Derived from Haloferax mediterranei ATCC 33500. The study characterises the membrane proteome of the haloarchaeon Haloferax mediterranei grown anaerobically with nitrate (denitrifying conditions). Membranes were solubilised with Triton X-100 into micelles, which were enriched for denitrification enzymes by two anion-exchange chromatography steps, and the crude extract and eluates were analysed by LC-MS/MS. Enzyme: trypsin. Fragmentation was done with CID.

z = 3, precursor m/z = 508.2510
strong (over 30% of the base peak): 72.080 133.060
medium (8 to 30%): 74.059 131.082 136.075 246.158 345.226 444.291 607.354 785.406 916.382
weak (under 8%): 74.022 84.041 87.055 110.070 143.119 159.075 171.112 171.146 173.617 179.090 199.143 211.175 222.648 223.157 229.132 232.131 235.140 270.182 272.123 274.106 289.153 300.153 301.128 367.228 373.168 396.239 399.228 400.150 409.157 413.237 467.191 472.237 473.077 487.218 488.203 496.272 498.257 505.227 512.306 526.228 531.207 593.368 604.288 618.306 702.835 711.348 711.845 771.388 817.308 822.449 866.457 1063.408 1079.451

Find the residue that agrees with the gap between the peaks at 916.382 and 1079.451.
It works out to 163.069, which fits tyrosine (Y) (residue mass 163.063).

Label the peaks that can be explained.
72.080 (V immonium), 136.075 (Y immonium), 345.226 (y3), 444.291 (y4), 74.059 (a1), 916.382 (b8), 131.082 (a2), 246.158 (y2), 607.354 (y5), 222.648 (y4++), 110.070 (H immonium), 229.132 (y2-NH3), 711.845 (y12++ 13C), 711.348 (y12++), 87.055 (N immonium), 409.157 (b7++), 301.128 (internal-HY), 618.306 (y10++), 817.308 (b7), 1079.451 (b9), 159.075 (b2), 199.143 (internal-VV), 400.150 (b7-H2O++), 270.182 (internal-VVA), 702.835 (y12-NH3++)

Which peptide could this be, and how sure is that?
TGENHYDVYVVAR, 0.99
Apparently also in the isolation window: VAEIVTDGVN (2+, m/z 508.77): 133.060 (y1), 171.112 (b2), 300.153 (b3), 413.237 (b4), 505.227 (y5), 512.306 (b5), 604.288 (y6), 785.406 (b8)